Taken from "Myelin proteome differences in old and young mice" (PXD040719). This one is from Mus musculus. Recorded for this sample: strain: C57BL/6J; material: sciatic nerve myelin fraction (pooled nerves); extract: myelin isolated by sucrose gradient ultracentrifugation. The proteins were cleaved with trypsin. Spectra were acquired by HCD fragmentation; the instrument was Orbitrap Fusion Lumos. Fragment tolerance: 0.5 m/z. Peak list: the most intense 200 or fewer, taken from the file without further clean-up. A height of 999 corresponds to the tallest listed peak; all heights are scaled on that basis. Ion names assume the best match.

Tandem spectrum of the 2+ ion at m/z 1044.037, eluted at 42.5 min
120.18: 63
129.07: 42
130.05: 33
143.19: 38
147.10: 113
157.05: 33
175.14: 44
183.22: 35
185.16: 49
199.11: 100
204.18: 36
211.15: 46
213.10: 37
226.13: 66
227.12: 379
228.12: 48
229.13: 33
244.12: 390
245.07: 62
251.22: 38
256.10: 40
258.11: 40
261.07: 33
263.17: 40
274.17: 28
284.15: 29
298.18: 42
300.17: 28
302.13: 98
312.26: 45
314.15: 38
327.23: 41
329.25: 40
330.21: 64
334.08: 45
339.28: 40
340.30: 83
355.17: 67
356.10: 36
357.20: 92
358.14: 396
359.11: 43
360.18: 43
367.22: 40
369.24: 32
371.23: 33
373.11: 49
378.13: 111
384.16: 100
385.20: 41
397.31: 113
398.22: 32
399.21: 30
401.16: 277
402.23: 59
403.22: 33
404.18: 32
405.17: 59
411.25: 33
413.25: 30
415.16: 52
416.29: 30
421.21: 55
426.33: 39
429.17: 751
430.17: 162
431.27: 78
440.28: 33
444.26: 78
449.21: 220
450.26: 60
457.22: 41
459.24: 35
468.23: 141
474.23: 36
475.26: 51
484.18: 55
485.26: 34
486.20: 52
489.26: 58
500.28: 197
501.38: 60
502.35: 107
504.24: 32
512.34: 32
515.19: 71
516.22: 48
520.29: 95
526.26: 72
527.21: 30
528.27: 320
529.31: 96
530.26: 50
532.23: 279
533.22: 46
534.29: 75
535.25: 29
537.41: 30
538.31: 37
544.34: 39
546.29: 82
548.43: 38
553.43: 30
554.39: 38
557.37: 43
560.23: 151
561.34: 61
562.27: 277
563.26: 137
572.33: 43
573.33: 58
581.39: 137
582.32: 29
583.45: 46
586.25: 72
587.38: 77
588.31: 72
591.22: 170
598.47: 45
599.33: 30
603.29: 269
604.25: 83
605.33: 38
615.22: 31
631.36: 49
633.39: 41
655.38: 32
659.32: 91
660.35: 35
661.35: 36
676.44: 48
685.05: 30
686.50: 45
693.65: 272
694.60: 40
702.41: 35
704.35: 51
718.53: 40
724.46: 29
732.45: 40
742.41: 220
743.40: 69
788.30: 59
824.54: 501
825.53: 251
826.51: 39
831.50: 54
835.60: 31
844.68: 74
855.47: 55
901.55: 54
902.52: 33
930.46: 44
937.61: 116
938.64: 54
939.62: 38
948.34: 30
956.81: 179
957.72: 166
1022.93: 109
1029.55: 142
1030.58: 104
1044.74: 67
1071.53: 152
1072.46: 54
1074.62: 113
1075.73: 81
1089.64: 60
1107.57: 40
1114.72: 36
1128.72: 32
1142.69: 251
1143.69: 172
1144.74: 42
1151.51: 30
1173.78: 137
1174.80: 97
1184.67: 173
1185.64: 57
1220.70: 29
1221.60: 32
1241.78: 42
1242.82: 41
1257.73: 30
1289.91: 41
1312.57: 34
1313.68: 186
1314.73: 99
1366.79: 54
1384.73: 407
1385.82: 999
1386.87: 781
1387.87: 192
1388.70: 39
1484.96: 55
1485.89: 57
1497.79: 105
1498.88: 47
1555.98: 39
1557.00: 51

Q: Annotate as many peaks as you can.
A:
- 1385.82: y(12)
- 1386.87: y(12) M+1
- 824.54: y(7)
- 244.12: a(2) or y(2)
- 227.12: y(2)-NH3
- 532.23: b(4)
- 401.16: b(3)
- 693.65: y(12) 2+
- 603.29: b(5)
- 825.53: y(7) M+1
- 468.23: y(4)-NH3
- 581.39: y(5)-NH3
- 1173.78: y(10)
- 937.61: y(8)
- 1074.62: y(9)
- 147.10: y(1) or a(1)
- 384.16: b(3)-NH3
- 1174.80: y(10) M+1
- 357.20: y(3)
- 604.25: b(5) M+1
- 340.30: y(3)-NH3
- 1075.73: y(9) M+1
- 402.23: b(3) M+1
- 1485.89: y(13) M+1
- 1484.96: y(13)
- 938.64: y(8) M+1
- 533.22: b(4) M+1
- 598.47: y(5)
- 175.14: b(1)
- 339.28: y(3)-H2O
- 1555.98: y(14)
- 702.41: b(6)
- 504.24: a(4)
- 582.32: y(5)-NH3 M+1

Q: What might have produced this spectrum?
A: [Carbamyl]-MPEMAVPDVHLPELQLPK 90%

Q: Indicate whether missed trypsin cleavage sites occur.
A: Zero missed sites.

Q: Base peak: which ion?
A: The peak at m/z 1385.82 comes from y(12), that is, the last 12 residues (PDVHLPELQLPK), charge 1+.